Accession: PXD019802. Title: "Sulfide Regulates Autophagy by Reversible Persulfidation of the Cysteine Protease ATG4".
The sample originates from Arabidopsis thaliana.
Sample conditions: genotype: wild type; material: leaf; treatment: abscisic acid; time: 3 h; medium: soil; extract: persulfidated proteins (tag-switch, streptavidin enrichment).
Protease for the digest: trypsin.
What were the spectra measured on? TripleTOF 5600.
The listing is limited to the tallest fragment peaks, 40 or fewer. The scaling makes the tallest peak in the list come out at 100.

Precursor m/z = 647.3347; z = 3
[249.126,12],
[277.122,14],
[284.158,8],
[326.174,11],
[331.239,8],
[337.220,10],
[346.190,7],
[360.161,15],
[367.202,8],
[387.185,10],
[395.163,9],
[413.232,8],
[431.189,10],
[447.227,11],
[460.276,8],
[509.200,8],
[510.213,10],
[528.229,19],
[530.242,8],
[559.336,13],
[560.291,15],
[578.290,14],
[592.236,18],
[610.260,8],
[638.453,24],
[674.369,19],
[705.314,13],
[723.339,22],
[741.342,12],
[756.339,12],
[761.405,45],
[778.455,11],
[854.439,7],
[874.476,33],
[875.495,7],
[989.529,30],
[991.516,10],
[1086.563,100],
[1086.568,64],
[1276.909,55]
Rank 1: FETLSYLPDLSDVELAK, very high, 99%
Elemental formula: C89H138N18O30
Calculated mass: 1938.9826 Da
Mass error: -0.2 ppm
Bond coverage: 11 of 16
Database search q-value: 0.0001
Observed mass: 1938.982 Da
Residues whose order the peaks leave open: F1-E2, T3-S5, L15-K17
Fragment annotation:
a2 249.126
b2 277.122
y3 331.239
b3-H2O 360.161
y4 460.276
internal-PDLSD 528.229
y5 559.336
b5 578.290
y6 674.369
b6-H2O 723.339
b6 741.342
y7 761.405
b7 854.439
y8 874.476
y9 989.529
y10 1086.568